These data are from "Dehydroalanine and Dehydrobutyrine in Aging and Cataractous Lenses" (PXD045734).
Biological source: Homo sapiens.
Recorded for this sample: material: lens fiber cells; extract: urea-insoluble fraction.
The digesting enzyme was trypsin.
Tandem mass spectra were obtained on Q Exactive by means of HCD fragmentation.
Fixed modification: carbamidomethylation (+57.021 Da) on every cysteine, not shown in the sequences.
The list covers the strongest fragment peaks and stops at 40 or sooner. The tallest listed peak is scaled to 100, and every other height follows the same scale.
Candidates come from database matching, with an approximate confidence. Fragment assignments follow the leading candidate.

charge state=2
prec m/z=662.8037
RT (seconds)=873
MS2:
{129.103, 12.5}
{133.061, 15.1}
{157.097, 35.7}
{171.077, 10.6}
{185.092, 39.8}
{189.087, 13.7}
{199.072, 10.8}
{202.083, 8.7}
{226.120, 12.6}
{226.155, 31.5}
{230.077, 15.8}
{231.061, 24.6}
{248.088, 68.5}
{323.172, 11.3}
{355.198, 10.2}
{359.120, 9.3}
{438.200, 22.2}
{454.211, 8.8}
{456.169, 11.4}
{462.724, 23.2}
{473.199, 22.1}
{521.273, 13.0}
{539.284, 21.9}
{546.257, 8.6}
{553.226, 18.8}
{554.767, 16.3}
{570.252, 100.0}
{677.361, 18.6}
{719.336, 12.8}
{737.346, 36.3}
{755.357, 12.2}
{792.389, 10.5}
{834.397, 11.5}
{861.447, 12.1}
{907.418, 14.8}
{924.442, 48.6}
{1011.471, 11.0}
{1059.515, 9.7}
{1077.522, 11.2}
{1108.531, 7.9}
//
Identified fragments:
* 133.061 = y1
* 157.097 = internal SP-CO
* 185.092 = internal SP
* 189.087 = a2
* 199.072 = b2-H2O
* 226.120 = internal PQ
* 226.155 = internal PK
* 230.077 = y2-H2O
* 231.061 = y2-NH3
* 248.088 = y2
* 323.172 = internal PPQ
* 355.198 = internal PKE
* 359.120 = y3-NH3
* 438.200 = internal PPQD
* 454.211 = y8-NH3²⁺
* 456.169 = y4-NH3
* 462.724 = y8²⁺
* 473.199 = y4
* 539.284 = internal PSPKE
* 546.257 = y10-NH3²⁺
* 553.226 = y5-NH3
* 554.767 = y10²⁺
* 570.252 = y5
* 677.361 = internal PKEPPQ
* 737.346 = b7-H2O
* 755.357 = b7
* 834.397 = b8-H2O
* 907.418 = y8-NH3
* 924.442 = y8
* 1011.471 = y9
* 1059.515 = b10-H2O
* 1077.522 = b10
* 1108.531 = y10
First choice: ESPSPKEPPQDN [very high]
Calculated mass: 1323.5943 Da
Matched intensity: 90%
From protein: Gap junction alpha-3 protein (GJA3, Q9Y6H8)
Neutral mass: 1323.593 Da
Cleavage: one end was not made by the enzyme
Order taken from the database: E1-S2, P5-E7, P9-Q10